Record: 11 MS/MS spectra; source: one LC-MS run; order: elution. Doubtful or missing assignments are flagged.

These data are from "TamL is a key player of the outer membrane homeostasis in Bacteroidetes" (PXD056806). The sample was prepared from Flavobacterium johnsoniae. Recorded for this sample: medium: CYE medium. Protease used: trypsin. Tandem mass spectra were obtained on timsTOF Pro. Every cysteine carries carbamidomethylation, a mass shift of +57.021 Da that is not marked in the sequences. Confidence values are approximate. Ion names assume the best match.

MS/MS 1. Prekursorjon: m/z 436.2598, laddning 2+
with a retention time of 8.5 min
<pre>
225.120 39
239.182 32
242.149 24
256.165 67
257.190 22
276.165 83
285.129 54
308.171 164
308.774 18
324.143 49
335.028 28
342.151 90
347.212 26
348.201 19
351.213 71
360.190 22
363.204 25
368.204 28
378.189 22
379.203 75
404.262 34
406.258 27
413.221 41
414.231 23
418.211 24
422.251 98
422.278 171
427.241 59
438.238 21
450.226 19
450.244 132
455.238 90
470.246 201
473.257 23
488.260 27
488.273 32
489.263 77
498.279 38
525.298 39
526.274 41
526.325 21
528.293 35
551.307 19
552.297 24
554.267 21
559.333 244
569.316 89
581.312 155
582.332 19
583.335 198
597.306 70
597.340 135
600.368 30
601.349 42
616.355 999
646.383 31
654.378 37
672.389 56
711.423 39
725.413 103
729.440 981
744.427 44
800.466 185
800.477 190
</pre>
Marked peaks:
242.149,internal ALG
256.165,b3
308.171,internal LGH
363.204,b7²⁺
404.262,y3-H2O
422.251,a5
422.278,y3
450.244,b5
455.238,internal LGHF
559.333,y4
569.316,a6
597.306,b6
616.355,y5
725.413,b7
729.440,y6
800.477,y7
Peptide: AALGHFKK, secure, 99%
Molecular formula: C41H66N12O9; Theoretical neutral mass: 870.5076 Da; Share of listed intensity explained: 59%; Bond coverage: 7 of 7; Neutral mass: 870.505 Da

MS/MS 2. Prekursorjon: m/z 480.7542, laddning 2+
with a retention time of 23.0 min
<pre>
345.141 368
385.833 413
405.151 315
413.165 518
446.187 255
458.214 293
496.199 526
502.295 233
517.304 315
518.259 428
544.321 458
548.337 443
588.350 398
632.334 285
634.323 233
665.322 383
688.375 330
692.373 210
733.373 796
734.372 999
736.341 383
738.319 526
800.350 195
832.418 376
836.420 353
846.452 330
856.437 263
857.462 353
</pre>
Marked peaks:
517.304,y4
632.334,y5
733.373,y6
846.452,y7
Peptide: NITDQIEK, secure, 99%
Molecular formula: C40H69N11O16; Theoretical neutral mass: 959.4924 Da; Share of listed intensity explained: 16%; Bond coverage: 4 of 7; Neutral mass: 959.494 Da

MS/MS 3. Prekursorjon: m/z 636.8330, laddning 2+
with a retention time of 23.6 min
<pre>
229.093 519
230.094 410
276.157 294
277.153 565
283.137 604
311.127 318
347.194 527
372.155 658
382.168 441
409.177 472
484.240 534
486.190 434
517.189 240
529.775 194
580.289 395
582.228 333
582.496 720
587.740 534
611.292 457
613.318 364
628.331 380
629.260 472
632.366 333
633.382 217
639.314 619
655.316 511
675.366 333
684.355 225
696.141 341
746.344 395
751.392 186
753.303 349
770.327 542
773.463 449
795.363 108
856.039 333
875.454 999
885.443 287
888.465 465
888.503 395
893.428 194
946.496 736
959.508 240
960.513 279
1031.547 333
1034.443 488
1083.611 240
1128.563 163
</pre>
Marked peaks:
276.157,y2
347.194,y3
580.289,y10²⁺
628.331,precursor-NH3²⁺
751.392,y6
795.363,b7-H2O
888.465,y7
959.508,y8
960.513,y8 M+1
Peptide: LEAAHYQLAEK, probable, 90%
Molecular formula: C57H89N15O18; Theoretical neutral mass: 1271.6510 Da; Share of listed intensity explained: 15%; Bond coverage: 6 of 10; Neutral mass: 1271.651 Da

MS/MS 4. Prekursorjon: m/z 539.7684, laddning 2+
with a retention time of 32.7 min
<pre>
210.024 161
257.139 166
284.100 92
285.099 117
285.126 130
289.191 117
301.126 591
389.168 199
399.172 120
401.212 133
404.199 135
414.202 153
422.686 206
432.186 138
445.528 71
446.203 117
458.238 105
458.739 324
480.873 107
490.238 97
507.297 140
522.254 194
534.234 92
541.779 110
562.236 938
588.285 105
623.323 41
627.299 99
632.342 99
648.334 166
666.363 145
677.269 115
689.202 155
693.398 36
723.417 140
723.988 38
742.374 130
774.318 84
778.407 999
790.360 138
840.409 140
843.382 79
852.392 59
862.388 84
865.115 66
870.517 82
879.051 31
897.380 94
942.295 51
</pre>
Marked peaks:
289.191,y3
301.126,b2
422.686,b7-NH3²⁺
458.238,y8²⁺
562.236,b4
778.407,y7
790.360,b6
843.382,b7-H2O
Peptide: YHFNIDAAK, secure, 99%
Molecular formula: C50H71N13O14; Theoretical neutral mass: 1077.5243 Da; Share of listed intensity explained: 40%; Bond coverage: 4 of 8; Neutral mass: 1077.522 Da

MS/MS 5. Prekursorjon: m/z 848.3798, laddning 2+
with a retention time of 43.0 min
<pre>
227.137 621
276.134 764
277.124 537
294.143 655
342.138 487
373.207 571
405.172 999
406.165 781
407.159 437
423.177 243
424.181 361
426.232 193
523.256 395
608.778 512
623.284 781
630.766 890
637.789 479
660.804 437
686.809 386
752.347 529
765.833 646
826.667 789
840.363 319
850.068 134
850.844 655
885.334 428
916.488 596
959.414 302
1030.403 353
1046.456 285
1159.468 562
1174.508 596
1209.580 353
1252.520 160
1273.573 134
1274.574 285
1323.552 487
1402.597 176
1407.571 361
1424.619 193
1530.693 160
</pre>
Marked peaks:
276.134,y2-H2O
294.143,y2
373.207,b4
405.172,y3-H2O
406.165,y3-NH3
426.232,b5-H2O
752.347,y6
765.833,b14²⁺
959.414,y8-NH3
1174.508,b11
1209.580,b12-CH4SO
1252.520,y10
1273.573,b12
1323.552,y11
1402.597,b13
1407.571,y12-NH3
1424.619,y12
1530.693,b14
Peptide: SAITAM[Oxidation]EHSTEVEQF, secure, 99%
Molecular formula: C71H110N18O28S; Theoretical neutral mass: 1694.7458 Da; Share of listed intensity explained: 42%; Bond coverage: 8 of 14; Neutral mass: 1694.745 Da

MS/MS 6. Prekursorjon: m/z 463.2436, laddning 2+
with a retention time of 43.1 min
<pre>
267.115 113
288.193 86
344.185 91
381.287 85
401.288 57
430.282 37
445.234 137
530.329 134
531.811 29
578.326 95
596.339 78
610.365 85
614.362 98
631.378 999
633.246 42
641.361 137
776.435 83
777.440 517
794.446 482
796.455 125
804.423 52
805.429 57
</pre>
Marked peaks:
267.115,a2
401.288,y3
530.329,y4
614.362,y5-NH3
631.378,y5
776.435,y6-H2O
794.446,y6
Peptide: MYTEILR, secure, 99%
Molecular formula: C41H68N10O12S; Theoretical neutral mass: 924.4739 Da; Share of listed intensity explained: 54%; Bond coverage: 4 of 6; Neutral mass: 924.473 Da

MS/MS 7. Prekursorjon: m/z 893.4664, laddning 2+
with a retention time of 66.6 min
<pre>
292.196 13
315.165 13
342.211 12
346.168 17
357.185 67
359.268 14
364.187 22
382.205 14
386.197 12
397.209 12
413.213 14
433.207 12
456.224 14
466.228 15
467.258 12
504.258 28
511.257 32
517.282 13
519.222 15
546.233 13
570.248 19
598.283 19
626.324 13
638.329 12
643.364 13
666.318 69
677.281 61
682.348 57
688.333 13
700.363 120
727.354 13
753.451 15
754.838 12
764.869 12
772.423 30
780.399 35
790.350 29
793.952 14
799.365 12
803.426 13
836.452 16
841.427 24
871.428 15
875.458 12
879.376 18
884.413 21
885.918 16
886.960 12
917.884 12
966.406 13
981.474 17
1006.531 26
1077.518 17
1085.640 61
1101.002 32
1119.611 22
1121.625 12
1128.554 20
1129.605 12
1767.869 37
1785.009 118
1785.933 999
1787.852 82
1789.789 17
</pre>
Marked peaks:
357.185,b3
359.268,y3
504.258,b4
772.423,y7
780.399,b6
836.452,y14²⁺
1006.531,y9
1119.611,y10
1128.554,b9
1785.933,precursor
Peptide: NKNFYISFNANNVLK, uncertain, 45% or NKNFYLSFNANNVLK, uncertain, 45%
Mass alone cannot separate the I and L versions.
Neutral mass: 1784.918 Da

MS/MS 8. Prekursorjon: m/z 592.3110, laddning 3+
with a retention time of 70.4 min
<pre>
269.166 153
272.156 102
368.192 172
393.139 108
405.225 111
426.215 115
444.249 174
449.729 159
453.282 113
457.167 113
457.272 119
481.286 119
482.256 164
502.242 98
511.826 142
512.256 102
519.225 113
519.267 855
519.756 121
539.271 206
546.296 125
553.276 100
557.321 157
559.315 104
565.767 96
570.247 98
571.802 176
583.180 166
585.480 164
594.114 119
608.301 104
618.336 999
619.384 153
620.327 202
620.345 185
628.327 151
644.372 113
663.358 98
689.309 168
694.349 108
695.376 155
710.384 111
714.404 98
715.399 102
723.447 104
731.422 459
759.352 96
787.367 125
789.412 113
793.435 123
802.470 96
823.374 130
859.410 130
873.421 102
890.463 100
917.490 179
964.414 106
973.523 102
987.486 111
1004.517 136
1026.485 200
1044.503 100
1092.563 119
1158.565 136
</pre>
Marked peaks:
368.192,b5-H2O
405.225,y3
481.286,b6-H2O
502.242,y4-NH3
519.267,y4
618.336,y5
714.404,y6-NH3
731.422,y6
802.470,y7
917.490,y8
987.486,y9-NH3
1004.517,y9
1026.485,b12-H2O
1044.503,b12
Peptide: GGAVTLGQSSDALVNMVR, probable, 90%
Molecular formula: C73H127N23O26S; Theoretical neutral mass: 1773.9043 Da; Share of listed intensity explained: 37%; Bond coverage: 7 of 17; Neutral mass: 1773.911 Da

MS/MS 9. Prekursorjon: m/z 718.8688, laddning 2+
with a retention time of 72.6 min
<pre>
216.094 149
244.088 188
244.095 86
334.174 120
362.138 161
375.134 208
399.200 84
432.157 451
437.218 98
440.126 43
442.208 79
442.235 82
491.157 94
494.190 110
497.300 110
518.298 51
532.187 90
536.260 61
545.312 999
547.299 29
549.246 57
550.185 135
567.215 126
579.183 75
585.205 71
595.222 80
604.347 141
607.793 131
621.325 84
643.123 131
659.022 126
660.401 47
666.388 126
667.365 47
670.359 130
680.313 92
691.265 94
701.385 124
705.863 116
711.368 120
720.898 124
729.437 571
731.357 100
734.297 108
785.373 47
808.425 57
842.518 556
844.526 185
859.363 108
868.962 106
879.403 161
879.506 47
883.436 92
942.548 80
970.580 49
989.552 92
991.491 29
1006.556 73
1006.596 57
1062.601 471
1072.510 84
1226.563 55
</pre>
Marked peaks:
244.095,b2
375.134,b3
432.157,b4
545.312,y5
595.222,b5
691.265,b6-NH3
729.437,y7
842.518,y8
1062.601,y10
Peptide: NEMGYIAIPVMAK, secure, 99%
Molecular formula: C64H105N15O18S2; Theoretical neutral mass: 1435.7203 Da; Share of listed intensity explained: 41%; Bond coverage: 6 of 12; Neutral mass: 1435.723 Da

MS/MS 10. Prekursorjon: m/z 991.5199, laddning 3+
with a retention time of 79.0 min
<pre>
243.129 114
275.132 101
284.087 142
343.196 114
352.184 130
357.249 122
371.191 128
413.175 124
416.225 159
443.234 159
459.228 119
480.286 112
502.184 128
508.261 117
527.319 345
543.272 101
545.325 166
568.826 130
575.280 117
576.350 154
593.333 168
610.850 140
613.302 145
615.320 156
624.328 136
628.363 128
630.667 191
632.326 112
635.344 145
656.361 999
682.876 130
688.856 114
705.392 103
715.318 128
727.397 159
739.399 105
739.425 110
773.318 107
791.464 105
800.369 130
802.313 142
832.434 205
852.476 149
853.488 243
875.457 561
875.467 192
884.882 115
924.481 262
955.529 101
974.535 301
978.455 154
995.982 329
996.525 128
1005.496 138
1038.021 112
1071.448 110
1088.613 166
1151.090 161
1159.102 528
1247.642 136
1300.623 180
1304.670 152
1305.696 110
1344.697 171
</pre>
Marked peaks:
357.249,y3
371.191,internal LEQ
543.272,b5
615.320,y11-H2O²⁺
624.328,y11²⁺
628.363,a6
656.361,b6
852.476,b8
875.457,y8
974.535,y9
995.982,y20-NH3²⁺
1159.102,y23²⁺
1247.642,y11
1304.670,y12
Peptide: TALEQLPVLTSTGANTAGCLVNGEAFLPK, probable, 90%
Molecular formula: C130H214N34O43S; Theoretical neutral mass: 2971.5325 Da; Share of listed intensity explained: 35%; Bond coverage: 8 of 28; Neutral mass: 2971.538 Da

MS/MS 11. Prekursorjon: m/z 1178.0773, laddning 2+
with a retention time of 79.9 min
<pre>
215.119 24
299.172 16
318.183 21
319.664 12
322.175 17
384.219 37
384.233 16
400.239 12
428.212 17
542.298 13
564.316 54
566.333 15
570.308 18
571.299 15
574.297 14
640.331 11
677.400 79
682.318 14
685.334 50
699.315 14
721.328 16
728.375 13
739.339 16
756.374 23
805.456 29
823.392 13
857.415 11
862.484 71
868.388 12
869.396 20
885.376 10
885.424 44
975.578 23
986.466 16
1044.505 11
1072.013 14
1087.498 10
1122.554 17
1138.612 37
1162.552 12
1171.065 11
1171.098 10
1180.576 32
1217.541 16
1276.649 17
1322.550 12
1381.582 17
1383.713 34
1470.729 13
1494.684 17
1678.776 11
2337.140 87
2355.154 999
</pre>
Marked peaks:
299.172,internal LGQ
318.183,y3
384.219,b4
564.316,y5
570.308,b5
677.400,y6
685.334,b6
728.375,a7
739.339,b7-NH3
756.374,b7
805.456,y7
857.415,a8
862.484,y8
868.388,b8-NH3
885.424,b8
975.578,y9
986.466,y17²⁺
1138.612,y10
1217.541,b11
1383.713,y12
1470.729,y13
1678.776,b15
2355.154,precursor
Peptide: NVGIWDAESNMYLGQIFVNGK, secure, 99%
Molecular formula: C106H159N27O32S; Theoretical neutral mass: 2354.1365 Da; Share of listed intensity explained: 76%; Bond coverage: 13 of 20; Neutral mass: 2354.140 Da